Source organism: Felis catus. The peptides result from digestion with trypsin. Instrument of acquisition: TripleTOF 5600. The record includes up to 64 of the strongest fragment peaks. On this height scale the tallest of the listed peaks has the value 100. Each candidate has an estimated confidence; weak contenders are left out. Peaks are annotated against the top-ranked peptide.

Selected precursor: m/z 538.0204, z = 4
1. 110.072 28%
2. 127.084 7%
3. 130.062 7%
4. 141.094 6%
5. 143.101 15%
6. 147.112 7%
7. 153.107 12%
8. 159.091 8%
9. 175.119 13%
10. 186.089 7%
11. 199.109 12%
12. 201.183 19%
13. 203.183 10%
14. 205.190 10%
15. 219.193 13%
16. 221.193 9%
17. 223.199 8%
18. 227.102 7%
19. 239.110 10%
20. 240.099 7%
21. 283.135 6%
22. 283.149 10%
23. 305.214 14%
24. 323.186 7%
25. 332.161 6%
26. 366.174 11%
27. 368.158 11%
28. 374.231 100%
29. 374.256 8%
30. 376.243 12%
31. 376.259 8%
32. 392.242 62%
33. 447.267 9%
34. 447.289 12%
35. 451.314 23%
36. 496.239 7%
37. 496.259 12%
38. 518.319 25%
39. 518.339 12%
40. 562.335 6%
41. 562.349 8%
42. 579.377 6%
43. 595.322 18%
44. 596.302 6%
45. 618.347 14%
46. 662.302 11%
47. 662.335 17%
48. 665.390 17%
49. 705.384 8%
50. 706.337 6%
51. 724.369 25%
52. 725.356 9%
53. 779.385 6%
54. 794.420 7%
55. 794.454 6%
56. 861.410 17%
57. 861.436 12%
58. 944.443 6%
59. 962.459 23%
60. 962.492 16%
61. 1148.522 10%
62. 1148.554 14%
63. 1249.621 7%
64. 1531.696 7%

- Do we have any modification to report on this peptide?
  Yes, specifically an iTRAQ 8-plex tag on the N-terminus.

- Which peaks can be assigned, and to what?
  175.119: y1 +R, 496.259: y4 +FSS, 595.322: y5 +V, 724.369: y6 +E, 861.410: y7 +H, 962.459: y8 +T, 1148.554: y9 +W, 1249.621: y10 +T, 392.242: b1 +[iTRAQ8plex]-S, 618.347: b3 +PE, 332.161: y3-NH3, 944.443: y8-H2O, 368.158: int(THE), 110.072: immonium H, 159.091: immonium W, 305.214: cleaved tag

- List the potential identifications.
  [iTRAQ8plex]-SPEPGQTWTHEVFSSR (99%)

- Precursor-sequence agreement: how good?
  We calculate m/z 538.0208, so the error is -0.8 ppm.